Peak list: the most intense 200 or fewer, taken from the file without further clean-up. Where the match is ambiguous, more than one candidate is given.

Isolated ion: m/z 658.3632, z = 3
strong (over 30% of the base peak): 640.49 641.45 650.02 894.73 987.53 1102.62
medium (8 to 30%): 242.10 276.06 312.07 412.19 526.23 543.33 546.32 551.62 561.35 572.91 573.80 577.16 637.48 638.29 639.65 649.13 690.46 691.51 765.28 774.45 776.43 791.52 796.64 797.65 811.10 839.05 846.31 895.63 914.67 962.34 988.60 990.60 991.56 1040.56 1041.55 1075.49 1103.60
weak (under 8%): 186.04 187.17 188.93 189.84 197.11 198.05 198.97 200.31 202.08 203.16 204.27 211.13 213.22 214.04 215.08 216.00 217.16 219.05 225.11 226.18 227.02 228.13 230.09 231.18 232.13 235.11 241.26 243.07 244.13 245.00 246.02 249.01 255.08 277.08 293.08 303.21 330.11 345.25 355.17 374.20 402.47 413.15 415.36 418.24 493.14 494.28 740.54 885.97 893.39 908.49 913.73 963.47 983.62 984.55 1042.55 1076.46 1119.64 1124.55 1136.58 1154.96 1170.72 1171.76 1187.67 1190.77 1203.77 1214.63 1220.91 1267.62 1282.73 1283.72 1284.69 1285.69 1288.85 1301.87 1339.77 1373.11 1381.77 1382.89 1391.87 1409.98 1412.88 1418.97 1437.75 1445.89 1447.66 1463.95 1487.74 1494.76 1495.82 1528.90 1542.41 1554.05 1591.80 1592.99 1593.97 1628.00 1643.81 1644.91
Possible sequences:
#1 K[+57.0215]PVPIVYEGEDKPGFLK 60%
#2 [+57.0215]-KPVPIVYEGEDKPGFLK 30%
These differ only in where the modification sits.
Measured neutral mass: 1972.068 Da
Fragment ions under the best match: 894.73 -> y16^2+, 1102.62 -> y10-NH3, 796.64 -> y14^2+, 691.51 -> b6 or y12^2+, 561.35 -> y5, 1040.56 -> b9, 846.31 -> y15^2+, 1041.55 -> b9 isotope, 1103.60 -> y10-NH3 isotope, 312.07 -> y8^3+, 990.60 -> y9, 242.10 -> y2-H2O, 991.56 -> y9 isotope, 543.33 -> y5-H2O, 1284.69 -> b11, 983.62 -> b8, 1282.73 -> y11, 345.25 -> y6^2+, 1283.72 -> y11 isotope, 1285.69 -> b11 isotope, 255.08 -> a2, 1119.64 -> y10, 1267.62 -> b11-NH3

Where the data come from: Organism: Populus tremula x Populus alba. Sample details: strain: INRA 717-1B4; material: leaf; extract: chitin bead affinity pull-down, SDS-PAGE gel slice in-gel tryptic digest. The proteins had been digested by trypsin. The data come from LTQ Orbitrap Velos. MS2 resolution: low (0.5 m/z tolerance).